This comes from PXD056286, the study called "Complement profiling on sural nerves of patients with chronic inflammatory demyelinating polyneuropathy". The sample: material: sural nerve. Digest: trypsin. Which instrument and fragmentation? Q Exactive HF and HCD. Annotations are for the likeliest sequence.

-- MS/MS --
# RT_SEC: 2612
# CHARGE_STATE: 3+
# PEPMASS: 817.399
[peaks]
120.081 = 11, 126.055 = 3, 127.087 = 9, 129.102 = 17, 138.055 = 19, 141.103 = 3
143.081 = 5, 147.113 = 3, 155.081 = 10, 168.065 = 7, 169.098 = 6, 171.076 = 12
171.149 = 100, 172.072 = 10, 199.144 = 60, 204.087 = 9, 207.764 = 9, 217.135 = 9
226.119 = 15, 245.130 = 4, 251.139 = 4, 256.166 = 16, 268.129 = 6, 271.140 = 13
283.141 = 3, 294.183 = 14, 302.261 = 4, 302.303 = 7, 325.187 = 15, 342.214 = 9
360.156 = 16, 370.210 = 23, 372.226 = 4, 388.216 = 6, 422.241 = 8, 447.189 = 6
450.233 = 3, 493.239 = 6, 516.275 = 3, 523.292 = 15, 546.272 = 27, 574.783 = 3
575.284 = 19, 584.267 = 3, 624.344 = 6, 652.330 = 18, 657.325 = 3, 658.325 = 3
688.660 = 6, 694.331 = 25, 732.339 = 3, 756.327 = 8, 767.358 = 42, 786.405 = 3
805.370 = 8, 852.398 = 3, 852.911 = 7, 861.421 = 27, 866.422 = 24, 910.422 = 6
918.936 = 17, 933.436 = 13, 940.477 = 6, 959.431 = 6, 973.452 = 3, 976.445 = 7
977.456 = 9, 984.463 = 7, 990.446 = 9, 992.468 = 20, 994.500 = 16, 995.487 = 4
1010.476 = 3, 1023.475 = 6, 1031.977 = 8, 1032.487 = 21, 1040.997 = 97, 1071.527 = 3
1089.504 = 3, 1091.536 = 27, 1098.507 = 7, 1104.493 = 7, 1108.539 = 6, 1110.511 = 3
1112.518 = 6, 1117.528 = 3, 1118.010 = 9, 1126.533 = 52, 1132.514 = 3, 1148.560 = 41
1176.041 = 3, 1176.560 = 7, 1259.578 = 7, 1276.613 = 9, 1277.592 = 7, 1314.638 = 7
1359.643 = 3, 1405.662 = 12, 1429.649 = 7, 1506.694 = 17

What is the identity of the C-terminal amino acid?
Lysine (K).

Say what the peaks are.
147.113 (y(1)+ +K) | 294.183 (y(2)+ +F) | 422.241 (y(3)+ +Q) | 523.292 (y(4)+ +T) | 652.330 (y(5)+ +E) | 767.358 (y(6)+ +D) | 866.422 (y(7)+ +V) | 1091.536 (y(9)+ +PQ) | 546.272 (y(9)++) | 1148.560 (y(10)+ +G) | 574.783 (y(10)++) | 1276.613 (y(11)+ +Q) | 1405.662 (y(12)+ +E) | 1506.694 (y(13)+ +T) | 861.421 (y(15)++ +SK) | 918.936 (y(16)++ +D) | 992.468 (y(17)++ +F) | 1040.997 (y(18)++ +P) | 1126.533 (y(20)++ +GN) | 199.144 (b(2)+ +VV) | 256.166 (b(3)+ +G) | 370.210 (b(4)+ +N) | 1359.643 (b(13)+) | 129.102 (y(1)-H2O+) | 977.456 (y(8)-NH3+) | 694.331 (y(12)-H2O++) | 852.911 (y(15)-NH3++) | 910.422 (y(16)-NH3++) | 1032.487 (y(18)-NH3++) | 1089.504 (y(19)-NH3++) | 1117.528 (y(20)-H2O++) | 1118.010 (y(20)-NH3++) | 450.233 (b(5)-NH3+) | 171.149 (a(2)+) | 342.214 (a(4)+) | 127.087 (GP-CO internal) | 155.081 (GP internal) | 172.072 (GN internal) | 217.135 (PF-CO internal) | 226.119 (PQ internal) | 245.130 (PF internal) | 271.140 (VGN internal) | 283.141 (QGP internal) | 325.187 (PQV internal) | 360.156 (PFD internal) | 447.189 (PFDS internal) | 575.284 (PFDSK internal) | 120.081 (immonium F)

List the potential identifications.
VVGNPFDSKTEQGPQVDETQFK (0.99)

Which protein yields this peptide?
Aldehyde dehydrogenase, mitochondrial (ALDH2, P05091), residues 347 to 368.

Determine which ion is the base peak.
The signal at m/z 171.149 corresponds to a(2)+, namely the first 2 residues (VV), charge 1+, minus CO.